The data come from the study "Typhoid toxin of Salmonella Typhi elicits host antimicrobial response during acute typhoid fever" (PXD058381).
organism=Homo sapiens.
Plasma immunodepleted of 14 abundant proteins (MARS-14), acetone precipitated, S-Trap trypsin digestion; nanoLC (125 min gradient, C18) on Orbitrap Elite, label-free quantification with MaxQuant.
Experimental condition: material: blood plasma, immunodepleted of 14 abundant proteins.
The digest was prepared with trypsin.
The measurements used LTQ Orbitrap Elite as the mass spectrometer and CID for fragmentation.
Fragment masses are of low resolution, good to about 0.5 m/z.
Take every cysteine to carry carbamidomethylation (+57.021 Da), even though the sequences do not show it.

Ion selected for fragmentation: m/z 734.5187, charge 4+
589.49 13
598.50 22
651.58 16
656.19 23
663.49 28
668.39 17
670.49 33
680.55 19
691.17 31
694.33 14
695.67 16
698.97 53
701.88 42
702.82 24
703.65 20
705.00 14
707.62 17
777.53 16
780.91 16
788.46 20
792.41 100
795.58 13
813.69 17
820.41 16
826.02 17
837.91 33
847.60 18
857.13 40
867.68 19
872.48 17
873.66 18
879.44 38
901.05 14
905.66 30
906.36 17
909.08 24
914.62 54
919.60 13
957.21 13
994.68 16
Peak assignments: y13²⁺ 792.41, y14²⁺ 857.13, y15²⁺ 914.62, y16²⁺ 994.68, y17³⁺ 701.88, y22³⁺ 879.44
Proposed peptide: SLVCNGDSDCDEDSADEDRCEDSER - 90%
PTMs: only the fixed ones
Elemental formula: C107H167N35O56S3
Calculated monoisotopic mass: 2934.0458 Da
Mass error: -0.0 ppm
Share of listed intensity explained: 29%
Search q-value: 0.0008
Protein's organism: Homo sapiens
Measured neutral mass: 2934.046 Da
Residues the ladder does not order: S1-V3, C4-S8, D13-R25